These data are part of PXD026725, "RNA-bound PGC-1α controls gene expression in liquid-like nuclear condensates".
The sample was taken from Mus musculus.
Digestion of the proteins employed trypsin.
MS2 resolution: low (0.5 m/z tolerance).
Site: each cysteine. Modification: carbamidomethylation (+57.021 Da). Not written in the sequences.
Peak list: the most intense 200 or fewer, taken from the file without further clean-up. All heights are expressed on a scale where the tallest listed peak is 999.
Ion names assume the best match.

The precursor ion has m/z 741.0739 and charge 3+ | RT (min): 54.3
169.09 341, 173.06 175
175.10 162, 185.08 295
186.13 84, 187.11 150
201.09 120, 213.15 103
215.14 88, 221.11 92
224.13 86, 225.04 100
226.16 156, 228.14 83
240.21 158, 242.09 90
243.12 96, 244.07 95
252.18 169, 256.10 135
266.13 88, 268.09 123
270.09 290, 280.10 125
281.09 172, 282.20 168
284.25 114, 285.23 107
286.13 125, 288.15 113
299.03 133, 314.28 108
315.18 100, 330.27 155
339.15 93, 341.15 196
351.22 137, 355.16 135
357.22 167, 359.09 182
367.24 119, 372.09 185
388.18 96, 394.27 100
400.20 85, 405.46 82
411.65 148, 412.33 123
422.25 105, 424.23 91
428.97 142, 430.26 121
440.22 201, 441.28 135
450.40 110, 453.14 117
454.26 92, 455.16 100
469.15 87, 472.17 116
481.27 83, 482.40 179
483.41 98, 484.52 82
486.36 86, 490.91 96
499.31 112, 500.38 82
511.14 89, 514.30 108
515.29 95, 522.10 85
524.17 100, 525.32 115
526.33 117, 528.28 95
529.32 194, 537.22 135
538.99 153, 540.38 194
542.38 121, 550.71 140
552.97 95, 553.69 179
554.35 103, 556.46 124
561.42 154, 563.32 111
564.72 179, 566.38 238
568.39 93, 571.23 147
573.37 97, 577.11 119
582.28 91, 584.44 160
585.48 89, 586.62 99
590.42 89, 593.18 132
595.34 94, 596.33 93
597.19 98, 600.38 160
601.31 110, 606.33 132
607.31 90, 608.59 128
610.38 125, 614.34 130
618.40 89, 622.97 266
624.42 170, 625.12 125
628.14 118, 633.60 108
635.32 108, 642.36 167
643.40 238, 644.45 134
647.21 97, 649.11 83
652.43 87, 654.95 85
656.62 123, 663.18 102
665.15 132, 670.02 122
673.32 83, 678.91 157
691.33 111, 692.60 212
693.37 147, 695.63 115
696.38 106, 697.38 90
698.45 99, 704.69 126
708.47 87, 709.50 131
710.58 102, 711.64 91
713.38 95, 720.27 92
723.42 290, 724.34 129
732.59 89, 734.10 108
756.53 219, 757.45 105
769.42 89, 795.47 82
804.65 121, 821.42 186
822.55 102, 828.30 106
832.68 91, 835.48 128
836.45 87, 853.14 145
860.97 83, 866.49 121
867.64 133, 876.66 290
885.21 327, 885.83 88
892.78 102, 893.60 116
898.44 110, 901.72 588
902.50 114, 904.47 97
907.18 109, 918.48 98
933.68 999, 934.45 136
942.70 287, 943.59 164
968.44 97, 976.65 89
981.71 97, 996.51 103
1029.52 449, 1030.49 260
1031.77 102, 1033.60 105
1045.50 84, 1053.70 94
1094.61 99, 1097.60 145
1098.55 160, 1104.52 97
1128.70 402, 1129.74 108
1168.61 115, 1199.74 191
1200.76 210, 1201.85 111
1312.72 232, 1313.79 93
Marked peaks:
- y5, 556.46
- y6 +S, 643.40
- y7 +I, 756.53
- y8 +E, 885.21
- y9 +G, 942.70
- y10 +S, 1029.52
- y11 +V, 1128.70
- y12 +A, 1199.74
- y13 +I, 1312.72
- y18^2+, 876.66
- b2 +EA, 201.09
- y6 iso1, 644.45
- y7 iso1, 757.45
- y9 iso1, 943.59
- y10 iso1, 1030.49
- y11 iso1, 1129.74
- y13 iso1, 1313.79
Putative peptide: EAPATPSVGVIAVSGEISPSPKK
Confidence: 99%
Also possible: none found
Calculated monoisotopic mass: 2220.2002 Da; Precursor mass error: -0.1 ppm; Share of listed intensity explained: 14%; Species: Mus musculus; Precursor neutral mass: 2220.200 Da; Residues the ladder does not order: E1-A2, P3-T5, P6-V10, P19-K23